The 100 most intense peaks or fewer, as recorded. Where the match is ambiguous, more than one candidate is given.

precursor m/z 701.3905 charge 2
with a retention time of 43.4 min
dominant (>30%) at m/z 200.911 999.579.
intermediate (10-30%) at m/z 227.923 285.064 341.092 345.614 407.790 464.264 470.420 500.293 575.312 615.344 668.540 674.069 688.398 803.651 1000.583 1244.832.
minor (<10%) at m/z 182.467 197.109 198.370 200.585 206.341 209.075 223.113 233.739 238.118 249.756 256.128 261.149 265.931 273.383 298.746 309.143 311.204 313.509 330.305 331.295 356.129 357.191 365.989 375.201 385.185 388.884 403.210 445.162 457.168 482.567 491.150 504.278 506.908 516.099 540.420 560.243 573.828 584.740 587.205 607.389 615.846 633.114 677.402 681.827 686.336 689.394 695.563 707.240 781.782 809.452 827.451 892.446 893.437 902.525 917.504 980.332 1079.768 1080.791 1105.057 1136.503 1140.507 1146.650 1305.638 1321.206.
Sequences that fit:
* PGTFPTLLAEVTR (confidence 99%)
Error: +0.1 ppm
Intensity explained: 28%
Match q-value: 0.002
Observed mass: 1400.766 Da
Residues the ladder does not order: P1-T3, T6-L7, E10-R13
Fragment assignments: y4 at 504.278; y5 at 575.312; y6 at 688.398; y8 at 902.525; y9 at 999.579; y9++ at 500.293; y10 at 1146.650; y10++ at 573.828; b3 at 256.128; y11-H2O++ at 615.344; b3-H2O at 238.118; b4-H2O at 385.185; b8-H2O at 809.452; y11-H2O++ isotope at 615.846; y9 isotope at 1000.583

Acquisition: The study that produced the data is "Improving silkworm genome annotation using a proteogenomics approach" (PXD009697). Sample source (organism): Bombyx mori. The digesting enzyme was trypsin. Analysis was carried out on LTQ Orbitrap.